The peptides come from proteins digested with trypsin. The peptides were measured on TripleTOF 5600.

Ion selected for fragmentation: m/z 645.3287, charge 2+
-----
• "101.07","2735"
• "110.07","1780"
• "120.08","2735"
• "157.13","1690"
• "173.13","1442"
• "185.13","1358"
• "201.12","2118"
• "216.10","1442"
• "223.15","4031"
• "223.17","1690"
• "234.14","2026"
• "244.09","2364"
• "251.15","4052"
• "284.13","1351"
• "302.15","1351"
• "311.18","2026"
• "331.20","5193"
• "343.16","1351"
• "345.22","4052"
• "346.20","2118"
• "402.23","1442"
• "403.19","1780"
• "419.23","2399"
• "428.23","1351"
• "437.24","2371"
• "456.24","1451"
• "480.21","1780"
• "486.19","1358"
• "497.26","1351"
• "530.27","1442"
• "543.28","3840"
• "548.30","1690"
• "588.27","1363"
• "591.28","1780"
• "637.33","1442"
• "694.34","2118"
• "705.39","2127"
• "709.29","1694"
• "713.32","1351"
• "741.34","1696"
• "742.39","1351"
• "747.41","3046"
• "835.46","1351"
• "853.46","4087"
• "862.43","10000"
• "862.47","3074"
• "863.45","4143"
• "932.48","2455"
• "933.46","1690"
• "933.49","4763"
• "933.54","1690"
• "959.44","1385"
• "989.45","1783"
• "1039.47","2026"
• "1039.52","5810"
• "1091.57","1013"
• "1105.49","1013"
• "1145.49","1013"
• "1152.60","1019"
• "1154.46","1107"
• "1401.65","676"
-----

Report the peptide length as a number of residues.
11 residues long.

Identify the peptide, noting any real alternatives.
HIWPNVPDPSK
Confidence: secure, 99%

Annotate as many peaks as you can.
y9 = 1039.52 | y3 = 331.20 | y8 = 853.46 | b2 = 251.15 | a2 = 223.15 | y5 = 543.28 | b6 = 747.41 | b3-H2O = 419.23 | b3 = 437.24 | y2 = 234.14 | immonium H = 110.07 | y10 = 1152.60

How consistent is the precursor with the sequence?
We calculate m/z 645.3355, so the error is -10.5 ppm.

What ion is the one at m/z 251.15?
Peak m/z 251.15 -> b2: the first 2 residues (HI), charge 1+.

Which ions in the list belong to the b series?
b2, b3 and b6.

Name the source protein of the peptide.
Interleukin-6 receptor subunit beta (IL6ST, P40189), residues 650 to 660.